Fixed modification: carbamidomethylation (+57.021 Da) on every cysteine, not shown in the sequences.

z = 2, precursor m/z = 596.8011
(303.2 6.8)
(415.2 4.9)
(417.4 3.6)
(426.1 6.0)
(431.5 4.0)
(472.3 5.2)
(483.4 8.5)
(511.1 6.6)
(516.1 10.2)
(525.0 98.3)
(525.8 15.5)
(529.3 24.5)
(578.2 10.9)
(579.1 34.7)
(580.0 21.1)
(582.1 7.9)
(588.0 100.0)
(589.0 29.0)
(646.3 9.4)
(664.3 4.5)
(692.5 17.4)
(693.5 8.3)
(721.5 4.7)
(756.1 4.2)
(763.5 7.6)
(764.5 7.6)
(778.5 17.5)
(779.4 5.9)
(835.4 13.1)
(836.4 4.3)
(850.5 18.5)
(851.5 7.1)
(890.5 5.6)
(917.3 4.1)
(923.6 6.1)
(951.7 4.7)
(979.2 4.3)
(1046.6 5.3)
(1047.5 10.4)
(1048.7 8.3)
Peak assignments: {"303.2": "y2 +RK", "529.3": "y4 +PE", "692.5": "y5 +Y", "763.5": "y6 +A", "850.5": "y7 +S", "951.7": "y8 +T", "1048.7": "y9 +P", "525.0": "y9++", "664.3": "b7", "890.5": "b9 +PE", "1046.6": "b10 +R", "516.1": "y9-H2O++", "483.4": "b6-H2O", "588.0": "precursor-H2O++", "693.5": "y5 M+1", "851.5": "y7 M+1"}
Likeliest peptide: GSPTSAYPERK, 99%
Elemental formula: C51H81N15O18 | Monoisotopic mass: 1191.5884 Da | Mass error: -0.6 ppm | Explained intensity: 58% | Cleavages seen: 8 of 10 | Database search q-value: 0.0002 | Protein: Protein FAM83H (FAM83H, Q6ZRV2) | Organism: Homo sapiens | Measured neutral mass: 1191.588 Da

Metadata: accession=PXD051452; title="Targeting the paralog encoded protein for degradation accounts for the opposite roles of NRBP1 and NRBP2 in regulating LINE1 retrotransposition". Origin (species): Homo sapiens. The sample was digested using trypsin. Fragments were measured at unit resolution, so match them within 0.5 m/z.